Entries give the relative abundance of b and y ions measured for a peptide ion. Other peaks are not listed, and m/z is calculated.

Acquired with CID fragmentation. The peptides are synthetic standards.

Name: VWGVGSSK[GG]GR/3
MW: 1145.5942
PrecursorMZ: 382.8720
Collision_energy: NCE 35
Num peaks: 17
232.140 7 y2
237.643 2 y3²⁺
281.159 4 y4²⁺
286.155 31 b2
324.675 2 y5²⁺
343.176 2 b3
353.186 12 y6²⁺
402.720 4 y7²⁺
431.230 100 y8²⁺
442.245 2 b4
458.238 1 b8²⁺
474.278 5 y3
499.266 2 b5
524.270 30 y9²⁺
561.310 3 y4
648.342 1 y5
705.364 6 y6

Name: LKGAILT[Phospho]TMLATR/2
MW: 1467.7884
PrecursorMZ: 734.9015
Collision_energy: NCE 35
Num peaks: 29
242.186 23 b2
276.167 18 y2
299.208 3 b3
346.692 2 y6²⁺
347.204 27 y3
370.245 23 b4
460.288 36 y4
483.329 41 b5
505.261 6 b9²⁺
550.283 5 y9²⁺
585.801 14 y10²⁺
591.328 43 y5
596.413 55 b6
597.322 19 b11²⁺
614.312 9 y11²⁺
647.846 9 b12²⁺
678.359 54 y12²⁺
692.376 100 y6
777.427 11 b7
873.390 26 y7
878.475 13 b8
986.474 40 y8
1009.515 13 b9
1099.558 26 y9
1122.599 22 b10
1170.595 13 y10
1193.636 18 b11
1227.617 71 y11
1294.684 7 b12

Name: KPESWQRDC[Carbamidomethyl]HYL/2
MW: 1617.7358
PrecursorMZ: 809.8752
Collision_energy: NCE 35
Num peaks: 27
295.165 3 y2
355.198 3 b3
432.224 5 y3
442.230 2 b4
496.224 3 y7²⁺
514.251 7 b8²⁺
589.264 2 y8²⁺
592.255 18 y4
594.267 3 b9²⁺
628.309 3 b5
632.780 6 y9²⁺
662.796 44 b10²⁺
697.301 15 y10²⁺
707.282 4 y5
744.328 100 b11²⁺
745.828 41 y11²⁺
756.367 5 b6
863.383 6 y6
912.469 5 b7
991.441 6 y7
1027.496 36 b8
1177.521 5 y8
1187.526 3 b9
1264.553 19 y9
1324.585 2 b10
1393.595 8 y10
1490.648 5 y11